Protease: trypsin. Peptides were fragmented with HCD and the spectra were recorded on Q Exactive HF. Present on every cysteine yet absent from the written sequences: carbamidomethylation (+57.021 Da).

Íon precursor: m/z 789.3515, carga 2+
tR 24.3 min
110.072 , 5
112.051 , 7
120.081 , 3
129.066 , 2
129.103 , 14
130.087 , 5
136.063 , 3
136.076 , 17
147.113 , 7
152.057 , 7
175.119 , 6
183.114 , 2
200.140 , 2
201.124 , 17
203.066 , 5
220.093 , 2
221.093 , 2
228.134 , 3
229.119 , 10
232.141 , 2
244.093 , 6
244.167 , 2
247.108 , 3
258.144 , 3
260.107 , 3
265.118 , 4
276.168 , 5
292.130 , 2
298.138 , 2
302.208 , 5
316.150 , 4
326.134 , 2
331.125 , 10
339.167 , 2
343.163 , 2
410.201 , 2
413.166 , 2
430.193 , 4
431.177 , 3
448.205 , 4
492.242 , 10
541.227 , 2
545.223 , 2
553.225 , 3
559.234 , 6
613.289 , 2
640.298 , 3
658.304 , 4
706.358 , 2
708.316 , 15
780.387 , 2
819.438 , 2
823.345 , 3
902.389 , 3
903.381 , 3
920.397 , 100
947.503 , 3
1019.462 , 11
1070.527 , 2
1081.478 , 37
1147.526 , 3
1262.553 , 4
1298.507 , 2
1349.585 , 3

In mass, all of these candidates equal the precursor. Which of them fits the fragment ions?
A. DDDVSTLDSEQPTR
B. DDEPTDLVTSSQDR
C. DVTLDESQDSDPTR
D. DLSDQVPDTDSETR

D, DLSDQVPDTDSETR.

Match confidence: confident, 99%
Fragment assignments: 920.397 = y8, 201.124 = a2, 708.316 = y6, 1019.462 = y9, 492.242 = y4, 331.125 = internal-SDQ, 229.119 = b2, 244.093 = internal-DQ, 559.234 = b5, 175.119 = y1, 276.168 = y2, 203.066 = internal-SD, 658.304 = b6, 316.150 = b3, 430.193 = internal-SDQV, 1262.553 = y11, 431.177 = b4, 640.298 = b6-H2O, 1349.585 = y12, 902.389 = y8-H2O, 823.345 = y7, 228.134 = internal-QV, 1147.526 = y10, 298.138 = b3-H2O, 541.227 = b5-H2O, 200.140 = internal-QV-CO, 413.166 = b4-H2O, 343.163 = internal-DQV